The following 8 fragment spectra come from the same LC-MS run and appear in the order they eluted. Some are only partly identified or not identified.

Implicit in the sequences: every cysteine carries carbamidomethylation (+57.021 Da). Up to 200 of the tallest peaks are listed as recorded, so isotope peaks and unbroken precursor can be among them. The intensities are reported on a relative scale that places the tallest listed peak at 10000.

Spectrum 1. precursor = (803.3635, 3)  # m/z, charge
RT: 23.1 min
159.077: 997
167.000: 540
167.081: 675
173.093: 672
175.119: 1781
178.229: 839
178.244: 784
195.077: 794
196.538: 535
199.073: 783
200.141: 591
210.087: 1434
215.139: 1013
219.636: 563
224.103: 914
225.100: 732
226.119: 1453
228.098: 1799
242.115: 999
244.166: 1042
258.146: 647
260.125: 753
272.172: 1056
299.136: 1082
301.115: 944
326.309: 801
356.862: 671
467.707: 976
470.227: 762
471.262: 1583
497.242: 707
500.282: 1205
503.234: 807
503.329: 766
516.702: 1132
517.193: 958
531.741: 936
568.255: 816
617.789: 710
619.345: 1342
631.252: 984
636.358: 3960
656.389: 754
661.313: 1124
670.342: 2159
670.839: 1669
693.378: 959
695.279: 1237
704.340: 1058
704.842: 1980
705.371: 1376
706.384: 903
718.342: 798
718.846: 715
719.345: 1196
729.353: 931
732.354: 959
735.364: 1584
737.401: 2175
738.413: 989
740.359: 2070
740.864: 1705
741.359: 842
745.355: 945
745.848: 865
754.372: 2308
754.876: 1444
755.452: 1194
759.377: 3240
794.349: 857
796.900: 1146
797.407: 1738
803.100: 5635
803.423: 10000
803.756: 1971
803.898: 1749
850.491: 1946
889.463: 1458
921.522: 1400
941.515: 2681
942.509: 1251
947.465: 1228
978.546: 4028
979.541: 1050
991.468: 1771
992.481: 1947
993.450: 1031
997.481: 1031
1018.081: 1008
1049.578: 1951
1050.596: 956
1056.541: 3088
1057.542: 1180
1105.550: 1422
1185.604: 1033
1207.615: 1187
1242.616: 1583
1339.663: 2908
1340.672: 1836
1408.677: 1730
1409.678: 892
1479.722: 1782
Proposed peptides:
  SHS(+79.97)RQAS(+79.97)TDAGTAGALTPQHVR (outside chance)
  SHS(+79.97)RQAST(+79.97)DAGTAGALTPQHVR (outside chance)
  SHSRQAS(+79.97)T(+79.97)DAGTAGALTPQHVR (outside chance)
  S(+79.97)HSRQAS(+79.97)TDAGTAGALTPQHVR (outside chance)
Too few site-determining ions to place the modification firmly.
Measured neutral mass: 2407.069 Da
Peaks accounted for under the best match:
175.119: y1
225.100: b2
516.702: b9-H3PO4^2
631.252: b12-H3PO4^2
636.358: y5
695.279: b14-H3PO4^2
737.401: y6
850.491: y7
921.522: y8
978.546: y9
979.541: y9+i
1049.578: y10

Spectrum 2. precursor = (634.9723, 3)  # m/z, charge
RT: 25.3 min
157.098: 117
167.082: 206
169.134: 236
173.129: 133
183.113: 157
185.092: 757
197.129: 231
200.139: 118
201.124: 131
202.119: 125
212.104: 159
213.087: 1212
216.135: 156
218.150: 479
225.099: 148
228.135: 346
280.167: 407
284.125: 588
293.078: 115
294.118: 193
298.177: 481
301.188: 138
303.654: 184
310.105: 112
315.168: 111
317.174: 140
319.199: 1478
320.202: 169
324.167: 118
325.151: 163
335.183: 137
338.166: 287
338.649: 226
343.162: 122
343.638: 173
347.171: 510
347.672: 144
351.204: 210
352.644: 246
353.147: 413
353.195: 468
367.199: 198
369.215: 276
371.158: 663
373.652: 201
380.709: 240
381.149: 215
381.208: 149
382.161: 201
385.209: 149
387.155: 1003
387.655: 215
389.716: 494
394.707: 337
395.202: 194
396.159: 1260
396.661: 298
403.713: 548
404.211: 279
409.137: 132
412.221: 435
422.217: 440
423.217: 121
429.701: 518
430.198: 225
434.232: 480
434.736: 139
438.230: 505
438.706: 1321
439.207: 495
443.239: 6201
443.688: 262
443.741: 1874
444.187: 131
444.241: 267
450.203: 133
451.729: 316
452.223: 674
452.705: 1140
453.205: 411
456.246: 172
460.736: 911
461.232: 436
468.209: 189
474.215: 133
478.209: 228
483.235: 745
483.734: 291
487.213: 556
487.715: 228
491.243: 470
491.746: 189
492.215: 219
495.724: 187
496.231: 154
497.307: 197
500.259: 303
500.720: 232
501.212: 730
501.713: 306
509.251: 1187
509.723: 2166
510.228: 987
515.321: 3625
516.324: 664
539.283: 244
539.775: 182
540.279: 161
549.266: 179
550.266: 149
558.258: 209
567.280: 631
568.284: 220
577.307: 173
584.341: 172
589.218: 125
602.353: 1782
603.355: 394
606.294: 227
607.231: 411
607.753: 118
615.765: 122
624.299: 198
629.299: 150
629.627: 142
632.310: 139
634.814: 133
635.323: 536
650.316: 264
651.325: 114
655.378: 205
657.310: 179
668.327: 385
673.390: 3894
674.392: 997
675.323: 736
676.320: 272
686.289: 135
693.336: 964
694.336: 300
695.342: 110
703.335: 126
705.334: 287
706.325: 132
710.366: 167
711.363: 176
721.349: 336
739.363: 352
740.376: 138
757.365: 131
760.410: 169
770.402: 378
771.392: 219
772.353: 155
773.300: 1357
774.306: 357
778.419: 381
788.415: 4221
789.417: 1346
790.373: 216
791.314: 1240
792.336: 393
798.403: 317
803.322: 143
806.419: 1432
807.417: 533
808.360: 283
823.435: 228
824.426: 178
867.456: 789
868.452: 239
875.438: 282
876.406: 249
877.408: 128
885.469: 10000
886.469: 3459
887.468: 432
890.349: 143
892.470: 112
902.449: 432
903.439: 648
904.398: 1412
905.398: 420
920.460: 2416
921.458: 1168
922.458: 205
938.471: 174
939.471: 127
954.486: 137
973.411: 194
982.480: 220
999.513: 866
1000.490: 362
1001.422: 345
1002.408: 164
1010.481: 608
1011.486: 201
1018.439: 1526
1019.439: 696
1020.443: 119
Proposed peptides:
  KSHSS(+79.97)PSLNPDASPVTAK (uncertain)
  KSHS(+79.97)SPSLNPDASPVTAK (uncertain)
Too few site-determining ions to place the modification firmly.
Measured neutral mass: 1901.895 Da
Peaks accounted for under the best match:
157.098: PS-CO internal
167.082: PS-H2O internal
169.134: PV-CO internal
185.092: PS internal
197.129: PV internal
200.139: y2-H2O
201.124: y2-NH3
212.104: b4-NH3^2
213.087: PD internal
216.135: b2
218.150: y2
225.099: SH internal
228.135: LN internal
280.167: PSL-H2O internal
284.125: PDA internal
298.177: PSL internal
301.188: y3-H2O
303.654: b6-H3PO4^2
315.168: SLN internal
319.199: y3
320.202: y3+i
335.183: b3-H2O
343.638: b6-H2O^2
347.171: b7-H3PO4^2
347.672: b7-H3PO4^2+i
352.644: b6^2
353.195: b3
369.215: PVTA internal
371.158: PDAS internal
385.209: SPVT internal
387.155: b7-H2O^2
387.655: b7-H2O^2+i
396.159: b7^2
396.661: b7^2+i
403.713: b8-H3PO4^2
404.211: b8-H3PO4^2+i
412.221: PSLN internal
422.217: b4-H2O
423.217: b4-H2O+i
434.232: y9-H2O^2
434.736: y9-H2O^2+i
443.239: y9^2
443.741: y9^2+i
444.241: y9^2+2i
452.705: b8^2
453.205: b8^2+i
460.736: b9-H3PO4^2
468.209: PDASP internal
497.307: y5-H2O
500.259: y10^2
500.720: b9-H2O^2
501.212: b9-NH3^2
501.713: b9-NH3^2+i
509.251: b5-H3PO4
509.723: b9^2
510.228: b9^2+i
515.321: y5
516.324: y5+i
567.280: PDASPV internal
568.284: PDASPV internal+i
584.341: y6-H2O
589.218: b5-H2O
602.353: y6
603.355: y6+i
607.231: b5
615.765: b11^2
624.299: PSLNPD internal
629.299: prec-NH3^3
629.627: prec-NH3^3+i
655.378: y7-H2O
673.390: y7
674.392: y7+i
686.289: b13-NH3^2
693.336: b7-H3PO4
694.336: b7-H3PO4+i
695.342: b7-H3PO4+2i
770.402: y8-H2O
771.392: y8-NH3
773.300: b7-H2O
774.306: b7-H2O+i
788.415: y8
789.417: y8+i
791.314: b7
806.419: b8-H3PO4
807.417: b8-H3PO4+i
867.456: y9-H2O
868.452: y9-H2O+i
876.406: a8
877.408: a8+i
885.469: y9
886.469: y9+i
887.468: y9+2i
904.398: b8
905.398: b8+i
920.460: b9-H3PO4
921.458: b9-H3PO4+i
922.458: b9-H3PO4+2i
982.480: y10-NH3
999.513: y10
1001.422: b9-NH3
1018.439: b9
1019.439: b9+i
1020.443: b9+2i

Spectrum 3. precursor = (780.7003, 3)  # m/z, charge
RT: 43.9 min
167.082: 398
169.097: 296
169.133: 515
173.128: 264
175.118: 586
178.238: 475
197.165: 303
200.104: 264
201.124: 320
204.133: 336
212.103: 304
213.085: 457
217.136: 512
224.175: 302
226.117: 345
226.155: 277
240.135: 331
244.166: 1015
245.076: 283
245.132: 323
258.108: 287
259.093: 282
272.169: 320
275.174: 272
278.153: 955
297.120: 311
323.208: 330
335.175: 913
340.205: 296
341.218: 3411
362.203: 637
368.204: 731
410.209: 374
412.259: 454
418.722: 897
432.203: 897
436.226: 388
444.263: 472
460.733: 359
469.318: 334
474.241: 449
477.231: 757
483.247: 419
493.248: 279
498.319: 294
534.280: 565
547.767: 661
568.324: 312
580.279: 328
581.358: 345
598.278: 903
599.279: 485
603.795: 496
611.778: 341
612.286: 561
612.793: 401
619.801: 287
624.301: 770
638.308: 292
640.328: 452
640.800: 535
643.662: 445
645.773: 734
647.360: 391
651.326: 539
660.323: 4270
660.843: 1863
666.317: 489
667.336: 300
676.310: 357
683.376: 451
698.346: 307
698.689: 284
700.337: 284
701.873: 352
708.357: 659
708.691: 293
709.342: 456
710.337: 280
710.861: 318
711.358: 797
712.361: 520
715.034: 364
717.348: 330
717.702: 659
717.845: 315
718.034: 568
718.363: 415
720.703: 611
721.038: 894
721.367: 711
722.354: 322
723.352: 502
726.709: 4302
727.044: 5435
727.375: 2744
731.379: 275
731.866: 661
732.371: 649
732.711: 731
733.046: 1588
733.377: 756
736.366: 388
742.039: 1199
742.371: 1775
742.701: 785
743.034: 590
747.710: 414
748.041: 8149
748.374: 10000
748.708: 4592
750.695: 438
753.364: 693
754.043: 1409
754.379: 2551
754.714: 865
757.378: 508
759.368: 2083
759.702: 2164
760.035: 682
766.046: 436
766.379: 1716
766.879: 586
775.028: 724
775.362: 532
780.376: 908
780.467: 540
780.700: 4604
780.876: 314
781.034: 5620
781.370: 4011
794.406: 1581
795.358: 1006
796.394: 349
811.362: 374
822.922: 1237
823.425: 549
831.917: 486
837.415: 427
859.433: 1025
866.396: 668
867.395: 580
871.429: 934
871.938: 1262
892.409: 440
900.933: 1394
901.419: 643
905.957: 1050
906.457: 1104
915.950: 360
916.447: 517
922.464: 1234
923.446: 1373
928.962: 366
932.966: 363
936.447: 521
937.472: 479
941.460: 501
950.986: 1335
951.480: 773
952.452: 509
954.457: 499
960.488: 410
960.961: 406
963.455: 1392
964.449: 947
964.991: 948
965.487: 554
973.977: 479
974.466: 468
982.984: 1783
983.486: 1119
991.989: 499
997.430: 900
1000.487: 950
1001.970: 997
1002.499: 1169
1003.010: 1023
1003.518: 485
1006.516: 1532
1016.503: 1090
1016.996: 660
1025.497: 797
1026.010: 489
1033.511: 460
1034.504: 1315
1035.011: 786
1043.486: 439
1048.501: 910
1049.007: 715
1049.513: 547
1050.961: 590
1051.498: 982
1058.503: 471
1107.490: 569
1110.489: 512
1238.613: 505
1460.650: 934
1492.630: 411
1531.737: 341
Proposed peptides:
  M(+15.99)QRPS(+79.97)LPDLSRPNTASGTGMK (secure)
Mods: oxidation on M1 and phosphorylation on S5
Calculated monoisotopic mass: 2339.0763 Da
Error: +1.2 ppm
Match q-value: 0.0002
Measured neutral mass: 2339.079 Da
Peaks accounted for:
212.103: b2-CH4SO
278.153: y2
335.175: y3
368.204: b3-CH4SO
432.203: b3
436.226: y4
493.248: y5
580.279: y6
598.278: b5-H3PO4
599.279: b5-H3PO4+i
603.795: y12^2
640.328: b11-H3PO4^2
651.326: y13-H2O^2
709.342: y14-NH3^2
711.358: b6-H3PO4
712.361: b6-H3PO4+i
748.041: prec-H3PO4^3
748.374: prec-H3PO4^3+i
748.708: prec-H3PO4^3+2i
757.378: y15-H2O^2
759.368: prec-CH4SO^3
759.702: prec-CH4SO^3+i
760.035: prec-CH4SO^3+2i
766.379: y15^2
766.879: y15^2+i
775.028: prec-NH3^3
775.362: prec-NH3^3+i
780.700: prec^3
781.034: prec^3+i
781.370: prec^3+2i
796.394: b14-H3PO4^2
822.922: y16^2
823.425: y16^2+i
831.917: b15-H3PO4^2
866.396: y9
867.395: y9+i
905.957: y18-H3PO4^2
906.457: y18-H3PO4^2+i
923.446: b8-H3PO4
963.455: y10
982.984: b19-H3PO4^2
983.486: b19-H3PO4^2+i
1048.501: b20-H3PO4^2
1049.007: b20-H3PO4^2+i
1049.513: b20-H3PO4^2+2i
1531.737: y15

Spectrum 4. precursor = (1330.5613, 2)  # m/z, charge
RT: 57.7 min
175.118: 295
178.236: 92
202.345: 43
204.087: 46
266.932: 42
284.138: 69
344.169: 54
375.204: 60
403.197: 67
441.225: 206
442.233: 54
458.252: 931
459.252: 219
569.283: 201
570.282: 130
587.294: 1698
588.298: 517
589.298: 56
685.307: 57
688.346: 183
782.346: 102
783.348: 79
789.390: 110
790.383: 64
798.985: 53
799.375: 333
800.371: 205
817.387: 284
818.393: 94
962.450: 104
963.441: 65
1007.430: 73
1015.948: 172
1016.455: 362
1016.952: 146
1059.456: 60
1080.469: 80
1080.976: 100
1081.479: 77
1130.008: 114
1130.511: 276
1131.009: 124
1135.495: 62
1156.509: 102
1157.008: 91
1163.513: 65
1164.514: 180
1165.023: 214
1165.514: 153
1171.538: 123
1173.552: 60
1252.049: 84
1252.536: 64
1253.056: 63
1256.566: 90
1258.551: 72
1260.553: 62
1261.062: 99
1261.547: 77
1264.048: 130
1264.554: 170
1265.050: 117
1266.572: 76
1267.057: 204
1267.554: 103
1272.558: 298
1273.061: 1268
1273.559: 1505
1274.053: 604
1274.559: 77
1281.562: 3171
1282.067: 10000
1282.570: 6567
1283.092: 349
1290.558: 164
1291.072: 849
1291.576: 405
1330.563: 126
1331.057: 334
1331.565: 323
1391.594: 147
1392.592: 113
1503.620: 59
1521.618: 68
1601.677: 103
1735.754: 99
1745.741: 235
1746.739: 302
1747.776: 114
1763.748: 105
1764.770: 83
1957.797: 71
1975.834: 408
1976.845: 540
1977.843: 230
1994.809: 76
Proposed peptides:
  SFS(+79.97)VEREPQENNSNYPDEPWR (probable)
  S(+79.97)FSVEREPQENNSNYPDEPWR (outside chance)
Too few site-determining ions to place the modification firmly.
Mods: phosphorylation on S3
Calculated monoisotopic mass: 2659.0976 Da
Error: +3.9 ppm
Measured neutral mass: 2659.108 Da
Peaks accounted for under the best match:
175.118: y1
344.169: y2-NH3
403.197: b4-H3PO4
441.225: y3-NH3
458.252: y3
459.252: y3+i
569.283: y4-H2O
570.282: y4-H2O+i
587.294: y4
588.298: y4+i
589.298: y4+2i
685.307: y5-NH3
688.346: b6-H3PO4
782.346: y6-NH3
783.348: y6-NH3+i
799.375: y6
800.371: y6+i
817.387: b7-H3PO4
818.393: b7-H3PO4+i
962.450: y7
1007.430: y16-NH3^2
1015.948: y16^2
1016.455: y16^2+i
1016.952: y16^2+2i
1059.456: y8-NH3
1080.469: y17^2
1080.976: y17^2+i
1081.479: y17^2+2i
1130.008: y18^2
1130.511: y18^2+i
1131.009: y18^2+2i
1163.513: y9
1164.514: y19-H3PO4^2
1165.023: y19-H3PO4^2+i
1165.514: y19-H3PO4^2+2i
1171.538: b10-H3PO4
1260.553: y10-NH3
1261.547: y10-NH3+i
1281.562: prec-H3PO4^2
1330.563: prec^2
1331.057: prec^2+i
1331.565: prec^2+2i
1391.594: y11
1392.592: y11+i
1503.620: y12-NH3
1745.741: y14
1746.739: y14+i
1763.748: b15-H3PO4
1975.834: b17-H3PO4
1976.845: b17-H3PO4+i
1977.843: b17-H3PO4+2i

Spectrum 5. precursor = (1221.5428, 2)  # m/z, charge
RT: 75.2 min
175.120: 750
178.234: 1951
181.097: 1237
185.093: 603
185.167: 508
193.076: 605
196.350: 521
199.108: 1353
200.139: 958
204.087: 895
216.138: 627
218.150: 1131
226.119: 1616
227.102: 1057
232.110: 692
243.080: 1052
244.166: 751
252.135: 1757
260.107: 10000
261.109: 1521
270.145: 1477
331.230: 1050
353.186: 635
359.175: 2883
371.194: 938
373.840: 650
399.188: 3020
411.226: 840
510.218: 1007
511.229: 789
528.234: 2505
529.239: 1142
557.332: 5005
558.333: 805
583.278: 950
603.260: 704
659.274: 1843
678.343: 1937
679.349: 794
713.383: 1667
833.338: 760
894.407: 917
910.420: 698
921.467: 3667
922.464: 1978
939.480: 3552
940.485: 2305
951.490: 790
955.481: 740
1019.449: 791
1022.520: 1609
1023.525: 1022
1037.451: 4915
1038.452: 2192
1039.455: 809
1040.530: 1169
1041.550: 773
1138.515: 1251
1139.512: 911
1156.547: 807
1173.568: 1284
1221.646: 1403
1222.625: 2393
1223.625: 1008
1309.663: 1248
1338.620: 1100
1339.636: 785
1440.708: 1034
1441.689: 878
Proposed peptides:
  MQVPTAEEMSSLTPESS(+79.97)PELAK (favoured)
  MQVPTAEEMSSLTPES(+79.97)SPELAK (outside chance)
Too few site-determining ions to place the modification firmly.
Measured neutral mass: 2441.071 Da
Peaks accounted for under the best match:
181.097: PT-H2O internal
199.108: PT internal
200.139: y2-H2O
218.150: y2
227.102: PE internal
232.110: a2
243.080: b2-NH3
252.135: PTA-H2O internal
260.107: b2
261.109: b2+i
270.145: PTA internal
331.230: y3
359.175: b3
399.188: PTAE internal
411.226: PELA internal
528.234: PTAEE internal
529.239: PTAEE internal+i
557.332: y5
558.333: y5+i
659.274: PTAEEM internal
713.383: y7-H3PO4
939.480: y9-H3PO4
940.485: y9-H3PO4+i
1019.449: y9-H2O
1037.451: y9
1038.452: y9+i
1039.455: y9+2i
1040.530: y10-H3PO4
1138.515: y10
1139.512: y10+i
1338.620: y12

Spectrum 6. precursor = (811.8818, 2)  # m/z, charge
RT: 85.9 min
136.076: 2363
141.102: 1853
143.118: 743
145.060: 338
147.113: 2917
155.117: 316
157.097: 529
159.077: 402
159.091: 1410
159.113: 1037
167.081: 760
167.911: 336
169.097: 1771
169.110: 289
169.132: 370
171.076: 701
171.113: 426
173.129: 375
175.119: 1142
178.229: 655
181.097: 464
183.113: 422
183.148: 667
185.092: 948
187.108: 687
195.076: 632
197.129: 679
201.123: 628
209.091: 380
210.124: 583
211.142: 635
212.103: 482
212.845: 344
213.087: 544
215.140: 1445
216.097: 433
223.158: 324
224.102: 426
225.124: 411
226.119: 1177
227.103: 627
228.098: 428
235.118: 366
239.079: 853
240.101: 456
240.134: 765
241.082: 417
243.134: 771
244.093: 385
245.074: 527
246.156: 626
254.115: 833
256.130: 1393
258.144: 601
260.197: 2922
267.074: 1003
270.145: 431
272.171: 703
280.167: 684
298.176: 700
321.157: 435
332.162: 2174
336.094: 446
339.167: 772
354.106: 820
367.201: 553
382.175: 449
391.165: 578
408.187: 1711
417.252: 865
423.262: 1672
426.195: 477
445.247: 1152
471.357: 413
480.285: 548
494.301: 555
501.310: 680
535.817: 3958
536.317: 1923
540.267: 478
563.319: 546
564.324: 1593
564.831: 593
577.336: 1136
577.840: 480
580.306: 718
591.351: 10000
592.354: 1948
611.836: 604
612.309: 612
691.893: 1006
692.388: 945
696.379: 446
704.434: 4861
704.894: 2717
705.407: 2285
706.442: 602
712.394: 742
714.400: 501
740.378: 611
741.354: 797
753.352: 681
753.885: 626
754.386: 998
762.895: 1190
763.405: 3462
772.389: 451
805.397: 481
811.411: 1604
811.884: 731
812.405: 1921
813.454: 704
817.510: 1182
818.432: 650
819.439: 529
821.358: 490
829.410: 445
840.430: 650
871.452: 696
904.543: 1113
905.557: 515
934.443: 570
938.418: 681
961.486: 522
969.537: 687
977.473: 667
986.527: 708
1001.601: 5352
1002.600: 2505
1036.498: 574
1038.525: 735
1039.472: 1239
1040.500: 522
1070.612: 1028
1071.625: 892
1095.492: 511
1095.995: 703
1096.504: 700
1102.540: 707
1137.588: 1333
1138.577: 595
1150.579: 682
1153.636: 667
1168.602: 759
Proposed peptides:
  S(+79.97)VSTS(+79.97)PSILPAYLK (favoured)
  SVS(+79.97)TS(+79.97)PSILPAYLK (outside chance)
Too few site-determining ions to place the modification firmly.
Measured neutral mass: 1621.749 Da
Peaks accounted for under the best match:
136.076: immonium Y
147.113: y1
157.097: PS-CO internal
159.113: VS-CO internal
167.081: PS-H2O internal
169.097: b2-H3PO4
173.129: SI-CO internal
183.113: SI-H2O internal
183.148: LP-CO internal
185.092: PS internal
187.108: VS internal
201.123: SI internal
211.142: LP internal
239.079: a2
256.130: b3-H3PO4
260.197: y2
267.074: b2
280.167: PSI-H2O internal
298.176: PSI internal
332.162: PAY internal
336.094: b3-H2O
354.106: b3
423.262: y3
445.247: LPAY internal
494.301: y4
501.310: y9^2
535.817: y10-H3PO4^2
536.317: y10-H3PO4^2+i
591.351: y5
592.354: y5+i
704.434: y6
762.895: prec-H3PO4^2
817.510: y7
904.543: y8
1001.601: y9
1002.600: y9+i
1150.579: y10-H2O
1168.602: y10

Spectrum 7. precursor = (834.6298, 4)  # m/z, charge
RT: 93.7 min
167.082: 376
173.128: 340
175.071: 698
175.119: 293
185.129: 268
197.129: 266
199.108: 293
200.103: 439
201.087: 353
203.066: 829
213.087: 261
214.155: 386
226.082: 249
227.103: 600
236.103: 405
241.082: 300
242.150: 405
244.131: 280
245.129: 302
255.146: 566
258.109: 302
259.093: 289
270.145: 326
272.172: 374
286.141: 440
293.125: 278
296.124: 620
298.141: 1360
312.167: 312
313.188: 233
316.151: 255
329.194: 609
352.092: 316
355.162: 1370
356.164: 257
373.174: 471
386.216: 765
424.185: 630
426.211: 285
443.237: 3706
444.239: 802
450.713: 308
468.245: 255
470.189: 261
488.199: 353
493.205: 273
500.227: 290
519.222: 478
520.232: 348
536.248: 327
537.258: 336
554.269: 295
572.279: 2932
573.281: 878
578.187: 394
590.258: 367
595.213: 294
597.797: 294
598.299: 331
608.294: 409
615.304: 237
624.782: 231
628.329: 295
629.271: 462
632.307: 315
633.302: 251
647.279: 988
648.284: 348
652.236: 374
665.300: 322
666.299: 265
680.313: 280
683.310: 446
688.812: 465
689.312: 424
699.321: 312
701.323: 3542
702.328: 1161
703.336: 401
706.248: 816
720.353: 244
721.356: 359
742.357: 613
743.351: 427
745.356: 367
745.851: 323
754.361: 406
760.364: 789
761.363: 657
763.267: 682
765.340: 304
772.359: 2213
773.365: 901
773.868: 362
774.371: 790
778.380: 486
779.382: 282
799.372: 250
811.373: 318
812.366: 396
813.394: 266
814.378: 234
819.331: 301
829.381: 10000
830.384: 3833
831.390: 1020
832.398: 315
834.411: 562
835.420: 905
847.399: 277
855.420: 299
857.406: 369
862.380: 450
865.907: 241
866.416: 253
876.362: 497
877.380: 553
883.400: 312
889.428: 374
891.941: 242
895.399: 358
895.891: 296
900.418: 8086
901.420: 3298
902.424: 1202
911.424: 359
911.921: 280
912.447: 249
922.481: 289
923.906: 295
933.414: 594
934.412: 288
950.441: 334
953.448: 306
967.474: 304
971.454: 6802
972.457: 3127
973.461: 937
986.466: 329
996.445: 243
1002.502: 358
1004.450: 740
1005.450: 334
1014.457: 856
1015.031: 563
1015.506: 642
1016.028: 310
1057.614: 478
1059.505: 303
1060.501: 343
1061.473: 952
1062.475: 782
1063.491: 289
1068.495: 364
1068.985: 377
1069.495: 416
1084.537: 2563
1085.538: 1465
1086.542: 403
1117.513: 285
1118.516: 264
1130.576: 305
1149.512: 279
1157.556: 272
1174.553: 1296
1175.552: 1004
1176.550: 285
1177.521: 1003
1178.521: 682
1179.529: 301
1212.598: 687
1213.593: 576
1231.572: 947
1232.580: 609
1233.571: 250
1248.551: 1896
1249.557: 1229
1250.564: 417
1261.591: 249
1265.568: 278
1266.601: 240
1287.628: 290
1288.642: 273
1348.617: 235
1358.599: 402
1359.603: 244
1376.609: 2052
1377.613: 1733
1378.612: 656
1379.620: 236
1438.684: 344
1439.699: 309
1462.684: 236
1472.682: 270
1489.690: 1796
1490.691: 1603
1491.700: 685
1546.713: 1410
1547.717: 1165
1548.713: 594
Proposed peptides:
  DSLGDFIEHYAQLGPSS(+79.97)PEQLAAGAEEGGGPR (probable)
Mods: phosphorylation on S17
Calculated monoisotopic mass: 3334.4779 Da
Error: +3.6 ppm
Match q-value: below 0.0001
Measured neutral mass: 3334.490 Da
Peaks accounted for:
175.071: a2
175.119: y1
185.129: LA internal
199.108: PE-CO internal
200.103: AQ internal
201.087: AE internal
203.066: b2
214.155: QL-CO internal
227.103: PE internal
241.082: EE-H2O internal
242.150: QL internal
255.146: y2-NH3
258.109: EQ internal
259.093: EE internal
272.172: y2
286.141: LGD internal
298.141: b3-H2O
312.167: y3-NH3
313.188: AQL internal
316.151: b3
329.194: y3
352.092: PSS(+79.97) internal
355.162: b4-H2O
356.164: b4-H2O+i
373.174: b4
386.216: y4
426.211: y5-NH3
443.237: y5
444.239: y5+i
450.713: y10^2
468.245: PEQL internal
470.189: b5-H2O
488.199: b5
500.227: HYAQ internal
554.269: y6-H2O
572.279: y6
573.281: y6+i
578.187: PSS(+79.97)PE internal
597.797: y13-H2O^2
598.299: y13-H2O^2+i
624.782: b11^2
683.310: y7-H2O
688.812: b12^2
689.312: b12^2+i
701.323: y7
702.328: y7+i
703.336: y7+2i
706.248: PSS(+79.97)PEQ internal
745.356: b13^2
745.851: b13^2+i
772.359: y8
773.365: y8+i
774.371: y8+2i
811.373: y9-H2O
813.394: b15-H2O^2
829.381: y9
830.384: y9+i
831.390: y9+2i
832.398: y9+3i
865.907: b16^2
866.416: b16^2+i
883.400: y10-NH3
895.399: y18^2
900.418: y10
901.420: y10+i
902.424: y10+2i
923.906: y19^2
953.448: y11-H2O
971.454: y11
972.457: y11+i
973.461: y11+2i
986.466: a9
996.445: b9-H2O
1014.457: b9
1084.537: y12
1085.538: y12+i
1086.542: y12+2i
1177.521: b10
1178.521: b10+i
1179.529: b10+2i
1212.598: y13
1213.593: y13+i
1248.551: b11
1249.557: b11+i
1250.564: b11+2i
1348.617: a12
1358.599: b12-H2O
1359.603: b12-H2O+i
1376.609: b12
1377.613: b12+i
1378.612: b12+2i
1379.620: b12+3i
1438.684: y15
1439.699: y15+i
1472.682: b13-NH3
1489.690: b13
1490.691: b13+i
1491.700: b13+2i
1546.713: b14
1547.717: b14+i
1548.713: b14+2i

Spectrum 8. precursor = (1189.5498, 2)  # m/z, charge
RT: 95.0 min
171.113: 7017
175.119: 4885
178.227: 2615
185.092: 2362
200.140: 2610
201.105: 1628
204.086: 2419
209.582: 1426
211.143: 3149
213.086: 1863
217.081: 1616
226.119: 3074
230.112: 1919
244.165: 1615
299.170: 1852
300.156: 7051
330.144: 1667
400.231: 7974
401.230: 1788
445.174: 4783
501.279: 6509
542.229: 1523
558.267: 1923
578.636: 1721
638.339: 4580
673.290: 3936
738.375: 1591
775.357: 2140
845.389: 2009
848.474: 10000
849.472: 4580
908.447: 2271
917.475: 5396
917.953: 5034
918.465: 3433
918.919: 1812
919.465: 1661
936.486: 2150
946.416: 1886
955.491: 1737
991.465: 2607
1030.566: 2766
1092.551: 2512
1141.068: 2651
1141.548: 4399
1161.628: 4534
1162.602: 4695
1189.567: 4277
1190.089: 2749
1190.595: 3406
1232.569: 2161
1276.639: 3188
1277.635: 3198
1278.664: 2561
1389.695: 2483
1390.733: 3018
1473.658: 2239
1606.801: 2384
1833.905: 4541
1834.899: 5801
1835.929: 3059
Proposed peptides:
  GLEFPMTDLDMLS(+79.97)PIHTPQR (secure)
Mods: phosphorylation on S13
Calculated monoisotopic mass: 2377.0848 Da
Error: +0.1 ppm
Measured neutral mass: 2377.085 Da
Peaks accounted for:
171.113: b2
175.119: y1
300.156: b3
400.231: y3
401.230: y3+i
445.174: PMTD internal
501.279: y4
638.339: y5
673.290: PMTDLD internal
848.474: y7
849.472: y7+i
1161.628: y10-H3PO4
1276.639: y11-H3PO4
1277.635: y11-H3PO4+i
1833.905: y16-H3PO4
1834.899: y16-H3PO4+i

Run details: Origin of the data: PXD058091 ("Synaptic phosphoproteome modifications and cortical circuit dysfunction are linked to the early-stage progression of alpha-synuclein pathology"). The analysed material came from Mus musculus. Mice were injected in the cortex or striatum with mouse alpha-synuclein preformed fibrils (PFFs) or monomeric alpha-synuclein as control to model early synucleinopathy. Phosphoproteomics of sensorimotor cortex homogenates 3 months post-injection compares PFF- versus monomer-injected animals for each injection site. Digested with trypsin. Acquisition: HCD on Orbitrap Fusion Lumos.